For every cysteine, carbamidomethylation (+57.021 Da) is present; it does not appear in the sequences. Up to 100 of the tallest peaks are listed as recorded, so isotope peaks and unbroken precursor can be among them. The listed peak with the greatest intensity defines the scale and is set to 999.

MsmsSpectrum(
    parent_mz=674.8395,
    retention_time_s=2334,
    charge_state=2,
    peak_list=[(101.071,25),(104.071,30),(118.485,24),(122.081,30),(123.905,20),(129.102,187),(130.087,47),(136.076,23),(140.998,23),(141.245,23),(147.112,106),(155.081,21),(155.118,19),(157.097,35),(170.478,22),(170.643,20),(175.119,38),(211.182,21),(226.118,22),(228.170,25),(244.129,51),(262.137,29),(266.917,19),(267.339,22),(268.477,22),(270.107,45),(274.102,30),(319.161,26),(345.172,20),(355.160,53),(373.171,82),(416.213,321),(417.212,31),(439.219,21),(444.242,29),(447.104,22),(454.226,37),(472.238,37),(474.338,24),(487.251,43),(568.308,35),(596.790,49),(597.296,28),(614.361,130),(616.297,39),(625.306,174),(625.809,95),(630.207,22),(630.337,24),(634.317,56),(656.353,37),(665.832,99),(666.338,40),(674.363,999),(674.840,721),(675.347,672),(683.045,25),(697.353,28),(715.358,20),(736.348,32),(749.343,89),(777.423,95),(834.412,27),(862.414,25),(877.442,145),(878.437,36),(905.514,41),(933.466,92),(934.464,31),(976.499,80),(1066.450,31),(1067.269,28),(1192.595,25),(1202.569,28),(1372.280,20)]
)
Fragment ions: y1 +K = 147.112 | y2 +D = 262.137 | y3 +G = 319.161 | y4 +P = 416.213 | y5 +A = 487.251 | y6 +F = 634.317 | y7 +D = 749.343 | y8 +K = 877.442 | y8++ = 439.219 | y9 +V = 976.499 | y11 +SE = 1192.595 | y11++ = 596.790 | y12++ +G = 625.306 | b2 +VG = 157.097 | b3 +S = 244.129 | b4 +E = 373.171 | b5 +V = 472.238 | b7 +KD = 715.358 | b9 +FA = 933.466 | b12 +PGD = 1202.569 | y1-NH3 = 130.087 | y12-H2O++ = 616.297 | b3-H2O = 226.118 | b4-H2O = 355.160 | b5-H2O = 454.226 | b7-H2O = 697.353 | a2 = 129.102 | a5 = 444.242 | prec-H2O++ = 665.832 | prec++ = 674.840 | internal PG = 155.081 | internal VK = 228.170 | internal PGD = 270.107 | internal GSE = 274.102 | y4 13C = 417.212 | y11++ 13C = 597.296 | y12++ 13C = 625.809 | prec-H2O++ 13C = 666.338 | prec++ 13C = 675.347 | b9 13C = 934.464
Leading candidate: VGSEVKDFAPGDK
Assignment confidence: 99%
Chemical formula: C59H93N15O21; Monoisotopic mass: 1347.6670 Da; Share of listed intensity explained: 65%; Bond coverage: 12 of 12; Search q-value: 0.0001

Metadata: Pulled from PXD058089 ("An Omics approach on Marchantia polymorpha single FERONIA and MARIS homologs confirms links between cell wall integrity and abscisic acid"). Origin (species): Marchantia polymorpha. Sample conditions: run type: fraction series; material: thallus with rhizoids; pooled conditions: Tak-1, Tak-2, Mpfer-1, Mpmri-1; extract: strong cation exchange fractionation; fraction: SCX fraction 6. The proteins were cleaved with trypsin. The mass spectrometer used was Q Exactive Plus, with HCD as the fragmentation method.